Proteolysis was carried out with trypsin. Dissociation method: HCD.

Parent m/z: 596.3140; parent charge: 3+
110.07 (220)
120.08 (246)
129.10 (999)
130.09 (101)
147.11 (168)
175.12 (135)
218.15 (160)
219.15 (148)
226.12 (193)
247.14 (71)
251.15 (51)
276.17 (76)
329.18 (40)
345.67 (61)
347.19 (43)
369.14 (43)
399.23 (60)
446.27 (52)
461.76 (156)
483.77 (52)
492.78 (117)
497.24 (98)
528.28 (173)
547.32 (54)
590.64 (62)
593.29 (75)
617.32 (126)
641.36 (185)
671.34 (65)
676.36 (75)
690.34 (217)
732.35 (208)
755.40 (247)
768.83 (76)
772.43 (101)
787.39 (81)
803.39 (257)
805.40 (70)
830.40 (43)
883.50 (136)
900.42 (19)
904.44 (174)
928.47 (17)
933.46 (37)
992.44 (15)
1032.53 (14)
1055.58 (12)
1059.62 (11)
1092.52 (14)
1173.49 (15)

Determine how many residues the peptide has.
The peptide is 16 residues long.

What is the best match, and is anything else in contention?
RIEELNKTAN(+0.98)GNVEAK
Confidence: 0.98

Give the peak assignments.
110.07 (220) ?
120.08 (246) ?
129.10 (999) y1-H2O+
130.09 (101) y1-NH3+
147.11 (168) y1+
175.12 (135) ?
218.15 (160) y2+
219.15 (148) ?
226.12 (193) ?
247.14 (71) ?
251.15 (51) ?
276.17 (76) ?
329.18 (40) y3-H2O+
345.67 (61) ?
347.19 (43) y3+
369.14 (43) ?
399.23 (60) b3+
446.27 (52) ?
461.76 (156) ?
483.77 (52) b8-H2O++
492.78 (117) b8++
497.24 (98) ?
528.28 (173) b4+
547.32 (54) ?
590.64 (62) parent-NH3+++
593.29 (75) ?
617.32 (126) y6+
641.36 (185) b5+
671.34 (65) b12++
676.36 (75) ?
690.34 (217) ?
732.35 (208) y7+
755.40 (247) b6+
768.83 (76) ?
772.43 (101) ?
787.39 (81) ?
803.39 (257) y8+
805.40 (70) ?
830.40 (43) ?
883.50 (136) b7+
900.42 (19) ?
904.44 (174) y9+
928.47 (17) ?
933.46 (37) ?
992.44 (15) ?
1032.53 (14) y10+
1055.58 (12) b9+
1059.62 (11) ?
1092.52 (14) ?
1173.49 (15) ?

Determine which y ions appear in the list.
y1, y2, y3, y6, y7, y8, y9 and y10.

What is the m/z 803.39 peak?
m/z: 803.39 | Ion: y8+ | Description: the last 8 residues (ANGNVEAK), charge 1+

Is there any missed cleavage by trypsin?
The count is 2, after R1 and K7.